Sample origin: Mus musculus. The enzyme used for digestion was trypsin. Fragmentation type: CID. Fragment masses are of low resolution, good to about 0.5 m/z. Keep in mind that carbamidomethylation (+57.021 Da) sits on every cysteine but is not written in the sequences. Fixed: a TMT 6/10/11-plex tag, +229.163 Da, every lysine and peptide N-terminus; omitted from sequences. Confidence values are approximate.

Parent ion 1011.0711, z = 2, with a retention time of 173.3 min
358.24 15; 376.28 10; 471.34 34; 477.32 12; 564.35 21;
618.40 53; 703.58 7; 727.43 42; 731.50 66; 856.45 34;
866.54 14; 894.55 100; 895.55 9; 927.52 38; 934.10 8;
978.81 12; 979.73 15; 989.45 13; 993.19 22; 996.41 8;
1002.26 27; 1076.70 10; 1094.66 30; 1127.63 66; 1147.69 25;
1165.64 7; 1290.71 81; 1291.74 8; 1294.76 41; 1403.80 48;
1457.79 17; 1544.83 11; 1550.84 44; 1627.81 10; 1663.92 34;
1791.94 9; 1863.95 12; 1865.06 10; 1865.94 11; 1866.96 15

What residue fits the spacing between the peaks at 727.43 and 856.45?
The difference is 129.02, which corresponds to glutamate (E), residue mass 129.04.

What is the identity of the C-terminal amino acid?
Lysine, K.

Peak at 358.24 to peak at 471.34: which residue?
Taking the difference yields 113.10, in agreement with leucine or isoleucine (L/I), residue mass 113.08.

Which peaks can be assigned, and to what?
376.28 is y1 +K, 477.32 is y2 +T, 564.35 is y3 +S, 727.43 is y4 +Y, 856.45 is y5 +E, 927.52 is y6 +A, 1127.63 is y8 +LS, 1290.71 is y9 +Y, 1403.80 is y10 +L, 1550.84 is y11 +F, 1663.92 is y12 +L, 358.24 is b1 +Q, 471.34 is b2 +L, 618.40 is b3 +F, 731.50 is b4 +L, 894.55 is b5 +Y, 1094.66 is b7 +LS, 1165.64 is b8 +A, 1294.76 is b9 +E, 1457.79 is b10 +Y, 1544.83 is b11 +S, 1076.70 is b7-H2O, 1147.69 is b8-H2O, 1627.81 is b12-H2O, 703.58 is a4, 866.54 is a5, 979.73 is a6, 1002.26 is precursor-H2O^2, 895.55 is b5+i, 1291.74 is y9+i

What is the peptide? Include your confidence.
1. QLFLYLSAEYSTK (prob. 0.99)